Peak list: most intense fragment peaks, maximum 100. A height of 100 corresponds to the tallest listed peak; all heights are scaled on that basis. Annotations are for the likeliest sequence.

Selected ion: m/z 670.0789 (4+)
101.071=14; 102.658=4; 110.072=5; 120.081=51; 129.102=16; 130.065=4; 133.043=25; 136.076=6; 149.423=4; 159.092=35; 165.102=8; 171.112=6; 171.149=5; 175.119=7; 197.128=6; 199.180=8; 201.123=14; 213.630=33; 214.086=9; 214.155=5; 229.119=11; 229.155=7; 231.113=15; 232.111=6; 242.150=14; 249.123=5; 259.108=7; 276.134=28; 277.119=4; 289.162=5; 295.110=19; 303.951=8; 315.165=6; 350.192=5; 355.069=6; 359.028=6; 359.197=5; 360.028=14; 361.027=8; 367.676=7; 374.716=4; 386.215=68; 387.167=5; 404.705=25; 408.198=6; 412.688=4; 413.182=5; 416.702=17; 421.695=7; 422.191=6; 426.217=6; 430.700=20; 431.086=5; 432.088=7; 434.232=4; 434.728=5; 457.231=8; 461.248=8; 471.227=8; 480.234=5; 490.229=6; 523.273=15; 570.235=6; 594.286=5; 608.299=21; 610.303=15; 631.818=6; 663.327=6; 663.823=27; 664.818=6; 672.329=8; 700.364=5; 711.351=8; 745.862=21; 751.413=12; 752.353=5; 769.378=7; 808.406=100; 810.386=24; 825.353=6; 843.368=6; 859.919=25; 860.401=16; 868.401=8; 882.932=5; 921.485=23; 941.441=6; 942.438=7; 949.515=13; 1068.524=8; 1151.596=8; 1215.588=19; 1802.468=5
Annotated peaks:
m/z 175.119: y1 +R
m/z 289.162: y2 +N
m/z 386.215: y3 +P
m/z 523.273: y4 +H
m/z 610.303: y5 +S
m/z 711.351: y6 +T
m/z 808.406: y7 +P
m/z 404.705: y7^2
m/z 921.485: y8 +L
m/z 461.248: y8^2
m/z 1068.524: y9 +M[Oxidation]
m/z 1215.588: y10 +F
m/z 608.299: y10^2
m/z 672.329: y11^2 +Q
m/z 745.862: y12^2 +F
m/z 810.386: y13^2 +E
m/z 859.919: y14^2 +V
m/z 242.150: b2 +QL
m/z 700.364: b6
m/z 430.700: b7^2 +C[Carbamidomethyl]
m/z 480.234: b8^2 +V
m/z 594.286: b10^2 +VE
m/z 1151.596: y10-CH4SO
m/z 663.327: y11-H2O^2
m/z 843.368: b7-NH3
m/z 421.695: b7-H2O^2
m/z 422.191: b7-NH3^2
m/z 942.438: b8-NH3
m/z 471.227: b8-H2O^2
m/z 101.071: a1
m/z 214.155: a2
m/z 201.123: VE-CO internal
m/z 229.119: VE internal
m/z 249.123: EF-CO internal
m/z 259.108: EF-H2O internal
m/z 276.134: FQ internal
m/z 277.119: EF internal
m/z 295.110: FM[Oxidation] internal
m/z 408.198: FM[Oxidation]L internal
m/z 570.235: FQFM[Oxidation] internal
m/z 110.072: immonium H
m/z 120.081: immonium F
m/z 133.043: immonium C(cam)
Putative peptide: QLKDNTC[Carbamidomethyl]VVEFQFM[Oxidation]LPTSHPNR
Certainty: high
Molecular formula: C116H181N33O36S2 | Calculated mass: 2676.2788 Da | Explained intensity: 62% | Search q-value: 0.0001 | Protein's organism: Mus musculus | Order not shown by the fragments: Q1-L2, K3-T6

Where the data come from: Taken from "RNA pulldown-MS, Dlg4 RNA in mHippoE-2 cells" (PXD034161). The biological material was derived from Mus musculus. The study seeks RNA-binding proteins that prefer m6A-modified RNA, using a biotinylated RNA bait from a known m6A site in the Dlg4 (PSD-95) mRNA 3'-UTR. Lysates of a mouse hippocampal cell line were pulled down with m6A-RNA, unmodified A-RNA or no RNA, and the eluates were compared by proteomics. The sample: strain: mHippoE-2; material: hippocampal cell line lysate; extract: RNA pulldown, streptavidin-agarose, biotin elution. Proteins were proteolysed with trypsin. The peptides were measured on Q Exactive HF.